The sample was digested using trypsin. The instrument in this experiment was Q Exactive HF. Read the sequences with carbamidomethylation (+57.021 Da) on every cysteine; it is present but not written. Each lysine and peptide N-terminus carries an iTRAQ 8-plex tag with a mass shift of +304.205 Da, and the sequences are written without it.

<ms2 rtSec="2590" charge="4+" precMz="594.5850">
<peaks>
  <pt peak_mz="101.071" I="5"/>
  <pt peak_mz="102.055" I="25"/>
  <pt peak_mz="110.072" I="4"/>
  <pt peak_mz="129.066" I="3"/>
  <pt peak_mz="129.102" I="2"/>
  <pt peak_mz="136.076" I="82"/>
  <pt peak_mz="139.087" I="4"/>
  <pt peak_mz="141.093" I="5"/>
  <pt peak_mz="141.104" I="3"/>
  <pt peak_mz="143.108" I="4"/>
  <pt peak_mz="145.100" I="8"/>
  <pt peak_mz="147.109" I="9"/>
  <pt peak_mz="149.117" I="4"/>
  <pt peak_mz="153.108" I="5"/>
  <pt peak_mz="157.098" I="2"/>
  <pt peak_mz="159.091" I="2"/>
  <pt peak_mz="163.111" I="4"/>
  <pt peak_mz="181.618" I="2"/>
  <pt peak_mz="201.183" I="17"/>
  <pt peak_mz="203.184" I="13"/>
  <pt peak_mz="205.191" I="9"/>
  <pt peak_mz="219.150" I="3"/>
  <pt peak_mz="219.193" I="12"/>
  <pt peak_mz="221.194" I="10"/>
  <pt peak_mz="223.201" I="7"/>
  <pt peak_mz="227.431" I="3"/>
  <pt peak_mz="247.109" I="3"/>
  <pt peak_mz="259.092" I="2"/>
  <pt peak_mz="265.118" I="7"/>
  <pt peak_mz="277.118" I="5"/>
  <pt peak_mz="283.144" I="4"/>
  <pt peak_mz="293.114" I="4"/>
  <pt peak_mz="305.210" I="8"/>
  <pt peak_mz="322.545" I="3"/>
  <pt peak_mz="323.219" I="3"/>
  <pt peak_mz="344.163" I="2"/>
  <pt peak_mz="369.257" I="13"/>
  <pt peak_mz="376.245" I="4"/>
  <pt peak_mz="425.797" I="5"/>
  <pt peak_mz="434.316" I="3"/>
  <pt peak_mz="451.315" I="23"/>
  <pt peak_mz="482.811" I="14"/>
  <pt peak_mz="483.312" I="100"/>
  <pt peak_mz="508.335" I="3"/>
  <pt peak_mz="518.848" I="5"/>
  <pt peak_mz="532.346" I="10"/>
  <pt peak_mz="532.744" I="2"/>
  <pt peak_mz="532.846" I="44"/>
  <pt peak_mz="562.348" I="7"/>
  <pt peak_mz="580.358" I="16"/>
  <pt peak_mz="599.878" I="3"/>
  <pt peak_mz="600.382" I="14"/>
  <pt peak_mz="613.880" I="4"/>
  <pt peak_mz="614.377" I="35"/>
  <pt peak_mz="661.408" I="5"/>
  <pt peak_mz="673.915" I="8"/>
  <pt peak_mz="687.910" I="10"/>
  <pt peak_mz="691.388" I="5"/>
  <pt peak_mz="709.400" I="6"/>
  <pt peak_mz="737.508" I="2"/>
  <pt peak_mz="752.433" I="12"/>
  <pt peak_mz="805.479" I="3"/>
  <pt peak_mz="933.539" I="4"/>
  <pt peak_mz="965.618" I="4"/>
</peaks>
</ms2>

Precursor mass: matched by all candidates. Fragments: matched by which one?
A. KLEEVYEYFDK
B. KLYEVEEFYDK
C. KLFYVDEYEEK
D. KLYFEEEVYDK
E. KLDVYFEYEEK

E fits best. b and y ion matches: 4 for A, 4 for B, 8 for C, 4 for D and 12 for E.

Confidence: 99%
What each peak is:
- immonium E, 102.055
- immonium Y, 136.076
- internal EE, 259.092
- internal FE, 277.118
- intact tag, 305.210
- b(1)++, 369.257
- b(2)++, 425.797
- y(1)+, 451.315
- b(3)++, 483.312
- b(4)++, 532.846
- y(2)-H2O+, 562.348
- y(2)+, 580.358
- b(5)++, 614.377
- b(6)++, 687.910
- y(3)-H2O+, 691.388
- y(3)+, 709.400
- b(1)+, 737.508
- b(7)++, 752.433
- b(3)+, 965.618